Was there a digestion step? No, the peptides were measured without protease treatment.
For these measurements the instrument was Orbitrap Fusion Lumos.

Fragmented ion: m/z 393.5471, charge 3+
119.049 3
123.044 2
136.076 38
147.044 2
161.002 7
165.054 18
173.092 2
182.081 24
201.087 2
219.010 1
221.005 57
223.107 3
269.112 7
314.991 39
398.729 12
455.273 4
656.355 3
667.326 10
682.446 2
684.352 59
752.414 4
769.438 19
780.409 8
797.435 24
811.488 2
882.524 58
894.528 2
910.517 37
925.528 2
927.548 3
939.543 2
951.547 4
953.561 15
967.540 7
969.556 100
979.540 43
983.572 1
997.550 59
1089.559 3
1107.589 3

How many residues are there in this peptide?
Residues: 10.

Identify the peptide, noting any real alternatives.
{"AERNGRIISY": "99%"}

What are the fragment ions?
Y immonium 136.076
a2 173.092
y1 182.081
b2 201.087
y2 269.112
a6 656.355
b6-NH3 667.326
b6 684.352
a7 769.438
b7-NH3 780.409
b7 797.435
a8 882.524
b8 910.517
a9 969.556
b9-H2O 979.540
b9 997.550
y9 1107.589

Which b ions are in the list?
b2, b6, b7, b8 and b9.

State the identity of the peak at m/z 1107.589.
The peak at m/z 1107.589 belongs to y9, i.e. the last 9 residues (ERNGRIISY), charge 1+.